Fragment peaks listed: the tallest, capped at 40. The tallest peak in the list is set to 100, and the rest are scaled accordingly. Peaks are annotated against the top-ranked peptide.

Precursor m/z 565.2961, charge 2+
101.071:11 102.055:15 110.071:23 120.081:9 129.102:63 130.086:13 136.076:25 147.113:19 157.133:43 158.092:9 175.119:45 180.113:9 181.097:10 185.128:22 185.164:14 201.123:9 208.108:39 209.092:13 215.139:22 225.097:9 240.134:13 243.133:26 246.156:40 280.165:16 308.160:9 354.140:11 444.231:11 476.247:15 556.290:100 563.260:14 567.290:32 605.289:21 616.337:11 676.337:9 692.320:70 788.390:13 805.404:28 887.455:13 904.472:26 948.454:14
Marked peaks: 175.119 is y1 +R, 246.156 is y2 +A, 476.247 is y4 +TE, 605.289 is y5 +Q[+0.9840], 692.320 is y6 +S, 805.404 is y7 +L, 904.472 is y8 +V, 158.092 is y1-NH3, 444.231 is y8-NH3++, 208.108 is b2-H2O, 209.092 is b2-NH3, 308.160 is b3-NH3, 101.071 is a1, 556.290 is precursor-H2O++, 201.123 is int(LS), 102.055 is imm. E
Proposed sequence: QPVLSQ[+0.9840]TEAR (0.99)
Theoretical neutral mass: 1128.5775 Da
Mass error: +0.1 ppm
Bonds covered: 7 of 9
Neutral mass: 1128.578 Da
Order taken from the database: Q1-P2, T7-E8

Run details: The sample originates from Homo sapiens. Proteolysis was carried out with trypsin. Fragment ions were generated by HCD.